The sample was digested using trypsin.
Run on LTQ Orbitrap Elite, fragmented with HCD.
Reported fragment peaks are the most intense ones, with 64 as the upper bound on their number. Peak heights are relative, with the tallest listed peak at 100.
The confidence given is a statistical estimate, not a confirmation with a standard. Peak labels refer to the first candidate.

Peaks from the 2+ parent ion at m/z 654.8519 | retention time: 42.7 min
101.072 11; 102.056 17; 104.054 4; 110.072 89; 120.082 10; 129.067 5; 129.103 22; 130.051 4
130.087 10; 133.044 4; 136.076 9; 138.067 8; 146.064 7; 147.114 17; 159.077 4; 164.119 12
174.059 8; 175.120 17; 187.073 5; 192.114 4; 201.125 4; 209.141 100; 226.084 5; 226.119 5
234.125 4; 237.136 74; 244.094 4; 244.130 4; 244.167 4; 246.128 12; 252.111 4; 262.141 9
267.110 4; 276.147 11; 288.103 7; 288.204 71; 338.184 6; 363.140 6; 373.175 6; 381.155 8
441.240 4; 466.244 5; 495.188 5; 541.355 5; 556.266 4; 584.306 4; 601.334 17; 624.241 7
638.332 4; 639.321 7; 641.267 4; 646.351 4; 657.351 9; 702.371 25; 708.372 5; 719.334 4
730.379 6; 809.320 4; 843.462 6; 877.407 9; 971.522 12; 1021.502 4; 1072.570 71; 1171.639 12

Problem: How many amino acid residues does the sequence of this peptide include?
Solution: The peptide is 12 residues long.

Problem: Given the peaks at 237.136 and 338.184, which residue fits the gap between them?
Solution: The step is 101.048; threonine (T) has residue mass 101.048 and matches it.

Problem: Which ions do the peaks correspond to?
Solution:
175.120	y1
288.204	y2
601.334	y5
730.379	y6
843.462	y7
971.522	y9
1072.570	y10
1171.639	y11
237.136	b2
338.184	b3
466.244	b5
708.372	b7
1021.502	b10
584.306	y5-17
209.141	a2
101.072	internal GA-28
129.067	internal GA
159.077	internal TG
201.125	internal VT
441.240	internal IEPT
102.056	imm. E
110.072	imm. H

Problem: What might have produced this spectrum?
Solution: HVTGAIEPTDIR
Est. probability: 0.99

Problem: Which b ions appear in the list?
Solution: b2, b3, b5, b7 and b10.

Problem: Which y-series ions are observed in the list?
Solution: y1, y2, y5, y6, y7, y9, y10 and y11.

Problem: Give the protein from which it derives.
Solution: Coatomer subunit alpha (CAALFM_C301720CA, A0A1D8PJB0), residues 409 to 420.